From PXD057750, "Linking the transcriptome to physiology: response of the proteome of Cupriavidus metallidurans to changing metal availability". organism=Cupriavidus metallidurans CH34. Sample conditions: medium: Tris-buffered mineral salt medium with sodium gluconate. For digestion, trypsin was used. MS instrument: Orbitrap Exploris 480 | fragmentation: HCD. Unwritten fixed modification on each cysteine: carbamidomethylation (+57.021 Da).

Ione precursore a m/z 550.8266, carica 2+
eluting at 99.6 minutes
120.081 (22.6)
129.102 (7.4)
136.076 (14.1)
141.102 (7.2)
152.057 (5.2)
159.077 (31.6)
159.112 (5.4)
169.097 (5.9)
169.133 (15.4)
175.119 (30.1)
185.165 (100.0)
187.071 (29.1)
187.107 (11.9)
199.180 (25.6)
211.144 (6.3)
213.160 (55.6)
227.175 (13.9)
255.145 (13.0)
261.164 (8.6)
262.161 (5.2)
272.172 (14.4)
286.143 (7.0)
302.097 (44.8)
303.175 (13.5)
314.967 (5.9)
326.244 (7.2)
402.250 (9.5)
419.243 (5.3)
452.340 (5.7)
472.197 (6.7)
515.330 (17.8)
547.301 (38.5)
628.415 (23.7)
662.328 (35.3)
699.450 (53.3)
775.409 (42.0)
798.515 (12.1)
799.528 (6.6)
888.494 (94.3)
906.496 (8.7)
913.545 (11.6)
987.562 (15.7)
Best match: IVLLDQFPR (confidence 99%)
PTMs: none; Molecular formula: C52H85N13O13; Theoretical neutral mass: 1099.6390 Da; Bond coverage: 8 of 8; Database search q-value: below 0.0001; Organism: Cupriavidus metallidurans; Precursor neutral mass: 1099.639 Da; Stretches of unproven order: none
Interpreted peaks: a2 185.165; y7 888.494; b2 213.160; y6 775.409; y4 547.301; y5 662.328; y1 175.119; int LL-CO 199.180; immonium F 120.081; y8 987.562; y2 272.172; int LL 227.175; y2-NH3 255.145; b3 326.244; y3 419.243